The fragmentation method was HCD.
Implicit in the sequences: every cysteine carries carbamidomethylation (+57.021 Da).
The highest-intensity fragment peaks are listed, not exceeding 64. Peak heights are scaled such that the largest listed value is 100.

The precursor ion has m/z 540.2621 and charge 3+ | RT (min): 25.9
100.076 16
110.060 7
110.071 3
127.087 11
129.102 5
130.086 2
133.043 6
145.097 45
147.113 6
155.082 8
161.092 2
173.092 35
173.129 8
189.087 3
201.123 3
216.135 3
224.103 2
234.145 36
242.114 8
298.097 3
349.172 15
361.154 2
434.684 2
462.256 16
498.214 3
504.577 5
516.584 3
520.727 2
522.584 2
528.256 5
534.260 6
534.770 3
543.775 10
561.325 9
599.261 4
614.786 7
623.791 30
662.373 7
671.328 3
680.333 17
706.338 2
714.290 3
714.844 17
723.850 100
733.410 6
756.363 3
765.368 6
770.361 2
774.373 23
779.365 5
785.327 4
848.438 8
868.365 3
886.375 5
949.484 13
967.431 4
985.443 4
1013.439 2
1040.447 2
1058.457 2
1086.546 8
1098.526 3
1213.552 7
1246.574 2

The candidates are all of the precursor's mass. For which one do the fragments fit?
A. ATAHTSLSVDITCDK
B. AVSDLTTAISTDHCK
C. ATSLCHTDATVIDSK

C. Matched b and y ions: 4 for A, 2 for B and 19 for C.

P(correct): 99%
Peak labels:
mz,ion
147.113,y1
234.145,y2
349.172,y3
462.256,y4
561.325,y5
662.373,y6
733.410,y7
848.438,y8
949.484,y9
1086.546,y10
543.775,y10²⁺
1246.574,y11
623.791,y11²⁺
680.333,y12²⁺
723.850,y13²⁺
774.373,y14²⁺
516.584,y14³⁺
173.092,b2
886.375,b8
1058.457,b10
129.102,y1-H2O
130.086,y1-NH3
216.135,y2-H2O
534.770,y10-H2O²⁺
614.786,y11-H2O²⁺
671.328,y12-H2O²⁺
714.844,y13-H2O²⁺
765.368,y14-H2O²⁺
155.082,b2-H2O
242.114,b3-H2O
868.365,b8-H2O
434.684,b8-H2O²⁺
1040.447,b10-H2O
520.727,b10-H2O²⁺
145.097,a2
534.260,parent-H2O³⁺
161.092,int TS-CO
173.129,int SL-CO
189.087,int TS
201.123,int SL
298.097,int CH
361.154,int SLC
498.214,int SLCH
110.071,immonium H
133.043,immonium C(cam)